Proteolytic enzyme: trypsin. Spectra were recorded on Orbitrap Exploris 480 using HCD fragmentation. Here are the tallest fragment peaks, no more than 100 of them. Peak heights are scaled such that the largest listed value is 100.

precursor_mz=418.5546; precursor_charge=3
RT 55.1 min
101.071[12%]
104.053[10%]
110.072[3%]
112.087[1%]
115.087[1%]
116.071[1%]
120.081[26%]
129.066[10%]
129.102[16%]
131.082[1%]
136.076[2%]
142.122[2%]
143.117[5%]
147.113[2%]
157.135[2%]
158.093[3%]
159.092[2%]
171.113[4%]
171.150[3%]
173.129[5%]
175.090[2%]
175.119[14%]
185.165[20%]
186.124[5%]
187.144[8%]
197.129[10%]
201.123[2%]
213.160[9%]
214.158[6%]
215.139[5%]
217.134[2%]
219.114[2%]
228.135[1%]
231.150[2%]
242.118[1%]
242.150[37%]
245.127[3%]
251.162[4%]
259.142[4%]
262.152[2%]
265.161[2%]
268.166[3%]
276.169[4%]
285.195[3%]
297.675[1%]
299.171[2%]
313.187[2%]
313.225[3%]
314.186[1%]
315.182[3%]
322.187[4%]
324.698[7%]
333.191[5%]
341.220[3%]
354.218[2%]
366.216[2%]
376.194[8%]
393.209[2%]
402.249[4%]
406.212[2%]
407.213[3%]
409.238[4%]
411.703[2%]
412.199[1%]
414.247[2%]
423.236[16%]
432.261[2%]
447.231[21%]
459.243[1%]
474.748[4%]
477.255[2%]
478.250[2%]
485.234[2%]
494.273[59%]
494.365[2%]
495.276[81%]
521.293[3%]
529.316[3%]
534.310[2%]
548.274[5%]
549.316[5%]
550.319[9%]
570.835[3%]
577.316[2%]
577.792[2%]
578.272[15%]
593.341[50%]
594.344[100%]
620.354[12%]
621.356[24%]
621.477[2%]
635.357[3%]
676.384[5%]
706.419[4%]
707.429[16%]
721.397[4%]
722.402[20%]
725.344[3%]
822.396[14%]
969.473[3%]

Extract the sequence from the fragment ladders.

Precursor m/z 418.5546, charge 3+, neutral mass 1252.642 Da.

y ions, from the C-terminus, starting at water plus a proton (19.018):
y1 175.119: +156.101 = R
y2 262.152: +87.033 = S
y3 376.194: +114.042 = N
y4 447.231: +71.037 = A
y5 578.272: +131.041 = M
y6 725.344: +147.072 = F
y7 822.396: +97.052 = P
y8 969.473: +147.077 = F
Remaining mass between the last y ion and MH+: 284.18 = a gap that may be K + R, or Q + R (this step gives no order)

In the b series, reading runs from the N-terminus and begins at a proton (1.007):
b 285.195: +284.188 = a gap that may be K + R (this step gives no order)
b 432.261: +147.066 = F
b 529.316: +97.055 = P
b 676.384: +147.068 = F

So far the sequence reads {284.188}FPFMANSR, with masses in place of the unread parts.

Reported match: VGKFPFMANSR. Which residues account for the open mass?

284.188 = VGK (calculated 284.185)
Total: 1252.639 Da calculated, 1252.642 Da from the precursor.

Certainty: very strong, 99%
Labelled peaks: 104.053 = immonium M | 112.087 = immonium R-NH3 | 120.081 = immonium F | 129.102 = a2+ | 158.093 = y1-NH3+ | 175.119 = y1+ | 245.127 = y2-NH3+ | 262.152 = y2+ | 265.161 = b5++ | 268.166 = b3-NH3+ | 285.195 = b3+ | 376.194 = y3+ | 411.703 = y7++ | 414.247 = b4-H2O+ | 432.261 = b4+ | 447.231 = y4+ | 485.234 = y8++ | 529.316 = b5+ | 577.792 = y10++ | 578.272 = y5+ | 676.384 = b6+ | 725.344 = y6+ | 822.396 = y7+ | 969.473 = y8+